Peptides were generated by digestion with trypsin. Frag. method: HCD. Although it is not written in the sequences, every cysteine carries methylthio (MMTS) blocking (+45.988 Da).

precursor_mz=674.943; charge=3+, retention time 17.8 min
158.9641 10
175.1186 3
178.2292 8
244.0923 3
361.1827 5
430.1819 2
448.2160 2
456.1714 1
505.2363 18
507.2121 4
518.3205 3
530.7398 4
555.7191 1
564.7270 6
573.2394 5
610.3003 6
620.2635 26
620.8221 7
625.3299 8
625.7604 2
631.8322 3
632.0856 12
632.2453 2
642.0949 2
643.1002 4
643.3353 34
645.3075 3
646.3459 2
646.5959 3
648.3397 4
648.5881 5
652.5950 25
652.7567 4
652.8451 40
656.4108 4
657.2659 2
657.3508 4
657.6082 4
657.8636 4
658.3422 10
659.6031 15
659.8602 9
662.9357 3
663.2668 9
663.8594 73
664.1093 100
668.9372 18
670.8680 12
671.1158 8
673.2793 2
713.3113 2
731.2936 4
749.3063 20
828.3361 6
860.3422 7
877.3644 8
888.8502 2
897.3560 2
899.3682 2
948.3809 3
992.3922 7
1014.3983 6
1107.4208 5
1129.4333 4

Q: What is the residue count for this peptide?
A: Length: 18 residues.

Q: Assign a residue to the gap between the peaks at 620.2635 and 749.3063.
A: The match is glutamate (E): gap 129.0428, residue mass 129.0426.

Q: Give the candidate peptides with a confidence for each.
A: {"QTEDKQDADDQEN[+0.9840]GSGER": "99%"}

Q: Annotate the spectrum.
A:
mz,ion
175.1186,y1
361.1827,y3
430.1819,y8-H2O(2+)
448.2160,y4
456.1714,b4-H2O
505.2363,y5
507.2121,b9-H2O(2+)
564.7270,b10-H2O(2+)
620.2635,y6
668.9372,precursor-H2O(3+)
713.3113,b6-NH3
731.2936,y7-H2O
749.3063,y7
828.3361,b7-NH3
877.3644,y8
888.8502,y16-NH3(2+)
897.3560,y16(2+)
899.3682,b8-NH3
992.3922,y9
1014.3983,b9-NH3
1107.4208,y10
1129.4333,b10-NH3

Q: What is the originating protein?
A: Guanine nucleotide-binding protein-like 3 (Gnl3, Q8CI11), residues 471 to 488.

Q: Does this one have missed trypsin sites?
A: Missed cleavages: 1; C-terminal to K5.

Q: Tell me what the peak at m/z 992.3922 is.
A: m/z 992.3922 is due to y9, that is, the last 9 residues (DQENGSGER), charge 1+.